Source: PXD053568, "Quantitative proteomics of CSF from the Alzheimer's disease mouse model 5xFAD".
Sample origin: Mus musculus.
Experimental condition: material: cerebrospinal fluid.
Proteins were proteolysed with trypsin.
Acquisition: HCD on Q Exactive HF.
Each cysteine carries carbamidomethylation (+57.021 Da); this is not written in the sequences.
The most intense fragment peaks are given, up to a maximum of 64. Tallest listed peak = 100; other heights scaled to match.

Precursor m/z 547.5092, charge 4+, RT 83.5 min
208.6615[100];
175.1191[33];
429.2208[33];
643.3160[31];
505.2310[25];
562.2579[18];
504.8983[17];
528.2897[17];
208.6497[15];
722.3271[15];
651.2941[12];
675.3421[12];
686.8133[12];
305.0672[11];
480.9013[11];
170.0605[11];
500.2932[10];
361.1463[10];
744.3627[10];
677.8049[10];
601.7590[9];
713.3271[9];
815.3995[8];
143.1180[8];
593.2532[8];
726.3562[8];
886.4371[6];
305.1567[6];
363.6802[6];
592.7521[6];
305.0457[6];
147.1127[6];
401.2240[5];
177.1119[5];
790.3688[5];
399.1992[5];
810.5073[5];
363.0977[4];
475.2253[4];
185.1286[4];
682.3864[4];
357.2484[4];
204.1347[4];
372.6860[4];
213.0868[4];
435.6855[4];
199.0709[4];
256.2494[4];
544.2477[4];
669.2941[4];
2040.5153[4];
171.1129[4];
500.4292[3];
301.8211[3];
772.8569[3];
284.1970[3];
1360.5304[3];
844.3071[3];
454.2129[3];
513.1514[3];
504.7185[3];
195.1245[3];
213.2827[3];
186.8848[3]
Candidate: RGTGGVDTAAVGAVFDISNADR, carrying a calcium ion in place of two protons (+37.947 Da) at an undetermined site
Conf.: 90%
Protein match: Creatine kinase M-type (Ckm, P07310)
Taxon: Mus musculus
Fragment ions:
mz,ion
143.1180,int(AV-CO)
171.1129,int(AV)
175.1191,y1
363.6802,b8-H2O++
372.6860,b8++
399.1992,b9-H2O++
401.2240,a5
429.2208,b5
475.2253,y4
500.2932,a6
528.2897,b6
544.2477,y5-H2O
562.2579,y5
592.7521,y11-H2O++
593.2532,y11-H2O++ isotope
601.7590,y11++
643.3160,b7
651.2941,y12++
675.3421,y6
677.8049,y13-H2O++
686.8133,y13++
713.3271,y14-H2O++
722.3271,y14++
726.3562,b8-H2O
744.3627,b8
772.8569,y15++
815.3995,b9
886.4371,b10